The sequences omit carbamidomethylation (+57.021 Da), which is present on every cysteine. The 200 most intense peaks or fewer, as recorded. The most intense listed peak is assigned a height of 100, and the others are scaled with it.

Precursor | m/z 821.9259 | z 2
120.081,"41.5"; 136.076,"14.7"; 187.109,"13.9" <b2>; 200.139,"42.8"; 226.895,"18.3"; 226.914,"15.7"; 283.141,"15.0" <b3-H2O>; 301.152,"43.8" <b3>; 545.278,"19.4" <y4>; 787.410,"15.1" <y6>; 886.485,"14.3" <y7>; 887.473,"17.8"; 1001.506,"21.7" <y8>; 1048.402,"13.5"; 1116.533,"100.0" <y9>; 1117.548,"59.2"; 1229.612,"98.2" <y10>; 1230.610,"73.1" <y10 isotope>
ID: VSNIIDDVLEWSPR (0.99)
Elemental formula: C73H115N19O24
Matched intensity: 65%
Cleavages seen: 8 of 13
Protein: Uncharacterized protein (LOC101265358, A0A3Q7E9V7)
Organism: Solanum lycopersicum
Neutral mass: 1641.837 Da
Residues the ladder does not order: V1-S2, L9-E10, W11-R14

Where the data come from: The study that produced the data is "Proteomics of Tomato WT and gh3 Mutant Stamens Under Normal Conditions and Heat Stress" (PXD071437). The sample derives from Solanum lycopersicum. The sample: strain: Micro-Tom; material: stamens from 10 mm floral buds. Protease for the digest: trypsin. Instrument: Q Exactive.